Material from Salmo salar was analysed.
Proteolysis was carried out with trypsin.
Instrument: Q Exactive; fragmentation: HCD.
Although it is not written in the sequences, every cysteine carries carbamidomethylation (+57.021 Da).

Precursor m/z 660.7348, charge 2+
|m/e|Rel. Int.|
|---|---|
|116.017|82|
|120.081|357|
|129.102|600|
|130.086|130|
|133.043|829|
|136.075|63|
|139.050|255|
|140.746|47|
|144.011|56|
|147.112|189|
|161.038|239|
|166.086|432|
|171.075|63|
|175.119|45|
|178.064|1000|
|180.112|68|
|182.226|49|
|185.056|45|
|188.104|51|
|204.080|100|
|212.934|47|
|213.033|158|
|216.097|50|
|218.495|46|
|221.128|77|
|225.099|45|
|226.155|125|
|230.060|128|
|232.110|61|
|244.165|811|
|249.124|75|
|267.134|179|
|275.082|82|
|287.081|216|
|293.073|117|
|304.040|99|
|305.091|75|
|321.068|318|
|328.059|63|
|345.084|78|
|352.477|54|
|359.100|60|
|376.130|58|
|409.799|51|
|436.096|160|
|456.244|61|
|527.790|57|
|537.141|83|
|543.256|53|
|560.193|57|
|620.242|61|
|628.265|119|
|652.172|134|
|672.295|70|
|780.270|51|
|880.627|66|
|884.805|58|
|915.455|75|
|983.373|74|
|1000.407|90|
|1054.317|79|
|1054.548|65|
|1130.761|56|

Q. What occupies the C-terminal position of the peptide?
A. Phenylalanine (F)

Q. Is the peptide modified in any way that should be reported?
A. No modification to report.

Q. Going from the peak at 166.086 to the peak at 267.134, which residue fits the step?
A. A residue mass of 101.048, that of threonine (T), matches the observed gap of 101.048.

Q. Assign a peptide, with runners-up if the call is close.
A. CCDTDKCNTF, probability 99%

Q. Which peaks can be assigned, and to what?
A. 166.086 -> y1; 267.134 -> y2; 1000.407 -> y8; 321.068 -> b2; 436.096 -> b3; 537.141 -> b4; 652.172 -> b5; 780.270 -> b6; 249.124 -> y2-H2O; 983.373 -> y8-NH3; 133.043 -> a1; 293.073 -> a2; 376.130 -> CNT internal; 120.081 -> imm. F

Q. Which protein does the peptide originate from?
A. CD59 glycoprotein (ly97.3, A0A1S3QTX5), residues 83 to 92.

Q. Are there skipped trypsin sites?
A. Cleavage was missed after K6, for a total of 1.

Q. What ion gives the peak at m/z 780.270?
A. Ion: b6. m/z: 780.270. Corresponds to the first 6 residues (CCDTDK), charge 1+.

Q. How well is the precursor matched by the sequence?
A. Calculated m/z 660.7363 implies an error of -2.3 ppm.